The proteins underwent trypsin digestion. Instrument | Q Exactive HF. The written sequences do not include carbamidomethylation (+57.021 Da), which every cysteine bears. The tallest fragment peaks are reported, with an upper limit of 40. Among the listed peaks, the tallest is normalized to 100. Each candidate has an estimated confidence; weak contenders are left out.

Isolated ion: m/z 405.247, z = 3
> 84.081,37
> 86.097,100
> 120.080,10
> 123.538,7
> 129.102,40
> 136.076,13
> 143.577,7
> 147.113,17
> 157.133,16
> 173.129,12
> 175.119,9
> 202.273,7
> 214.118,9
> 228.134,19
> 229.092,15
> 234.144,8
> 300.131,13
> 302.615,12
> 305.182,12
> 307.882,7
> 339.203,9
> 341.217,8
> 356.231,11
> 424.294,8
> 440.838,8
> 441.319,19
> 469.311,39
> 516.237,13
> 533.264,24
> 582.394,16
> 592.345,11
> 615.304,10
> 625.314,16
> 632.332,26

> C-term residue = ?
Residue: lysine (K).

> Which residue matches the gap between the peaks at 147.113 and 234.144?
The spacing of 87.031 matches serine (S), whose residue mass is 87.032.

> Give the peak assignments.
147.11 (y1) | 234.14 (y2) | 305.18 (y3) | 533.26 (y5) | 632.33 (y6) | 356.23 (b3) | 469.31 (b4) | 582.39 (b5) | 129.10 (y1-18) | 516.24 (y5-17) | 615.30 (y6-17) | 339.20 (b3-17) | 441.32 (a4) | 214.12 (internal-VN) | 228.13 (internal-LN) | 229.09 (internal-NN) | 300.13 (internal-NNA) | 341.22 (internal-LNI) | 84.08 (imm. K-17) | 86.10 (imm. L/I)

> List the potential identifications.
{"KLNILVNNASK": 0.99}